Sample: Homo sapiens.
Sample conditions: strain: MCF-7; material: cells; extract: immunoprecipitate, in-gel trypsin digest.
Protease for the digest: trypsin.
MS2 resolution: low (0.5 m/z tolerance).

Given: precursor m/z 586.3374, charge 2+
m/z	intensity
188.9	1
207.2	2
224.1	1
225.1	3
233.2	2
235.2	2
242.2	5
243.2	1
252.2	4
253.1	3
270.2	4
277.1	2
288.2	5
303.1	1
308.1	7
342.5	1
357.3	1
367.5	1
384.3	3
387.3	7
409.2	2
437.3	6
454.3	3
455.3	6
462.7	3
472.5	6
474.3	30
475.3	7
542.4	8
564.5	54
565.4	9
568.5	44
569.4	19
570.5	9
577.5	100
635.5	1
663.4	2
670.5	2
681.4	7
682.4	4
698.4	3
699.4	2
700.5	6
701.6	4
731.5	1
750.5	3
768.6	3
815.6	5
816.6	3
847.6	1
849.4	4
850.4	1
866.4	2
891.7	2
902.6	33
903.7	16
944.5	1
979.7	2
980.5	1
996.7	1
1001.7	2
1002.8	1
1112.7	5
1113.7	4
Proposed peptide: (+42.01)-QVSDLISVLR (more likely than not, 80%); or another sequence or form (less likely, 20%)
Neutral mass: 1170.660 Da
Assignments:
188.9	1	none
207.2	2	none
224.1	1	none
225.1	3	none
233.2	2	none
235.2	2	none
242.2	5	a2
243.2	1	none
252.2	4	b2-H2O
253.1	3	none
270.2	4	b2
277.1	2	none
288.2	5	y2
303.1	1	none
308.1	7	none
342.5	1	none
357.3	1	none
367.5	1	none
384.3	3	none
387.3	7	y3
409.2	2	none
437.3	6	none
454.3	3	b4-H2O
455.3	6	b4-NH3
462.7	3	none
472.5	6	none
474.3	30	y4
475.3	7	y4 M+1
542.4	8	none
564.5	54	none
565.4	9	none
568.5	44	none
569.4	19	none
570.5	9	none
577.5	100	precursor-H2O++
635.5	1	none
663.4	2	none
670.5	2	none
681.4	7	b6-NH3
682.4	4	none
698.4	3	b6
699.4	2	none
700.5	6	y6
701.6	4	none
731.5	1	none
750.5	3	none
768.6	3	none
815.6	5	y7
816.6	3	y7 M+1
847.6	1	none
849.4	4	none
850.4	1	none
866.4	2	none
891.7	2	none
902.6	33	y8
903.7	16	y8 M+1
944.5	1	none
979.7	2	b9-H2O
980.5	1	none
996.7	1	none
1001.7	2	y9
1002.8	1	y9 M+1
1112.7	5	none
1113.7	4	none